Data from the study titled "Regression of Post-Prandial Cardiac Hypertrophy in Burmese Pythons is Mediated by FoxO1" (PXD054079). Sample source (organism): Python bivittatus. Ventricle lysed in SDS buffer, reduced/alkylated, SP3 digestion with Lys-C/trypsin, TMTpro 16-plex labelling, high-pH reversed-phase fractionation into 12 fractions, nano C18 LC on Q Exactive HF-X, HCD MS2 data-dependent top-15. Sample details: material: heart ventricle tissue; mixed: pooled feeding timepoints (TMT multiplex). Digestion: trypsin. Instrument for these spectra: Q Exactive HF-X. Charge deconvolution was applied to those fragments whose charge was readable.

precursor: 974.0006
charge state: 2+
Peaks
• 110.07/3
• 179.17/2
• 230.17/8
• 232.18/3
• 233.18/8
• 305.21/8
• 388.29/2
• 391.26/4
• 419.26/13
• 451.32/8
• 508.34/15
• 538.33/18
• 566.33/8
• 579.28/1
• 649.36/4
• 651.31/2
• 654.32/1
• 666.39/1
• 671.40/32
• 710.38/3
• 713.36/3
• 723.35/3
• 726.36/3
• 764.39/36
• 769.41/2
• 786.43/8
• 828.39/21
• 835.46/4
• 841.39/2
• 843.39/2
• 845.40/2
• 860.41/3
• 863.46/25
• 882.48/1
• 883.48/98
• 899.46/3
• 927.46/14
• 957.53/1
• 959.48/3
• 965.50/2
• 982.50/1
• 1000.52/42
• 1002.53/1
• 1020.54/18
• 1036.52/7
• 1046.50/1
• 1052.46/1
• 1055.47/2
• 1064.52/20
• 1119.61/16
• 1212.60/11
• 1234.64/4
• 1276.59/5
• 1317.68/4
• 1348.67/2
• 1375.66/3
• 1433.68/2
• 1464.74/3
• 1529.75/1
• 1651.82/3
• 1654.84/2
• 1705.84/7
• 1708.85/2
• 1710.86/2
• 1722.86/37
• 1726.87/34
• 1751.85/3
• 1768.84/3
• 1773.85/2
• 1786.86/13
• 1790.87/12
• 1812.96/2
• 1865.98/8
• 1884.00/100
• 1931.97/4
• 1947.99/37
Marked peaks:
- y1 +K(tmtpro), 451.32
- y2 +G, 508.34
- y3 +Y, 671.40
- y4 +D, 786.43
- y5 +P, 883.48
- y6 +H, 1020.54
- y7 +V, 1119.61
- y8 +D, 1234.64
- b1 +(tmtpro)-N, 419.26
- b2 +F, 566.33
- b3 +M(ox), 713.36
- b4 +D, 828.39
- b5 +V, 927.46
- b6 +H, 1064.52
- b8 +PD, 1276.59
- y4-NH3, 769.41
- y6-H2O, 1002.53
- y9-CH4SO, 1317.68
- y10-CH4SO, 1464.74
- b3-CH4SO, 649.36
- b4-CH4SO, 764.39
- b5-CH4SO, 863.46
- b6-CH4SO, 1000.52
- b6-H2O, 1046.50
- b8-CH4SO, 1212.60
- b9-CH4SO, 1375.66
- a1, 391.26
- a2, 538.33
- a5, 899.46
- a6, 1036.52
- imm H, 110.07
- tag ion, 305.21
Peptide matches:
- (tmtpro)-NFM(ox)DVHPDYGK(tmtpro)	99%
Modifications: a TMTpro tag on the N-terminus, oxidation on M3 and a TMTpro tag on K11 | Bond coverage: 10 of 10 | From protein: Catalase (CAT, A0A9F2WGG4) | Taxon: Python bivittatus | Measured neutral mass: 1945.987 Da